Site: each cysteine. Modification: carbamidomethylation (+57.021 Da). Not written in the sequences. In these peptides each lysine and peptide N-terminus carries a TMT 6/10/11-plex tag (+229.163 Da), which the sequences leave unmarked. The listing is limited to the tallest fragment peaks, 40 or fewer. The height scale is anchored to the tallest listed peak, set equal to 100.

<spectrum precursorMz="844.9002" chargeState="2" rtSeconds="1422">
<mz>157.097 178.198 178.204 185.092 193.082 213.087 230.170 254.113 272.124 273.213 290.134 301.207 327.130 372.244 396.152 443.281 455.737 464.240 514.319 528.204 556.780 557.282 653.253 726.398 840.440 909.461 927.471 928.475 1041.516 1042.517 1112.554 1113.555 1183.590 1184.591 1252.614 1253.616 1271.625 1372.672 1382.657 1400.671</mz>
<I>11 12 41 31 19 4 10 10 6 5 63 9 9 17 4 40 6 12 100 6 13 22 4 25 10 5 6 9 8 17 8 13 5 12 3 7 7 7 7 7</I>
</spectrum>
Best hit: AAAAPDNSNAASEPSS (99%)
Mods: only the fixed ones
Monoisotopic mass: 1687.7852 Da
Neutral mass: 1687.786 Da
Specificity: one end was not made by the enzyme
Assigned peaks: y2 = 193.082; y3 = 290.134; b1 = 301.207; b2 = 372.244; b3 = 443.281; b4 = 514.319; b6 = 726.398; b7 = 840.440; b8 = 927.471; b9 = 1041.516; b10 = 1112.554; b11 = 1183.590; y3-H2O = 272.124; b8-H2O = 909.461; b12-H2O = 1252.614; a1 = 273.213; int. PS-CO = 157.097; int. PS = 185.092; int. PD = 213.087; int. PDN = 327.130; int. PDNSN = 528.204; intact tag = 230.170

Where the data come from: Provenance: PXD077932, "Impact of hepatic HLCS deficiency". The sample material stems from Mus musculus. Conditions of this sample: run type: fraction series; material: liver; genotype: Hlcs floxed; time: 24 h fasted; tmt mix: eGFP-injected control and iCre-injected Hlcs liver knockout; fraction: 16. Proteolysis: trypsin. Peptides were fragmented with HCD and the spectra were recorded on Orbitrap Fusion Lumos.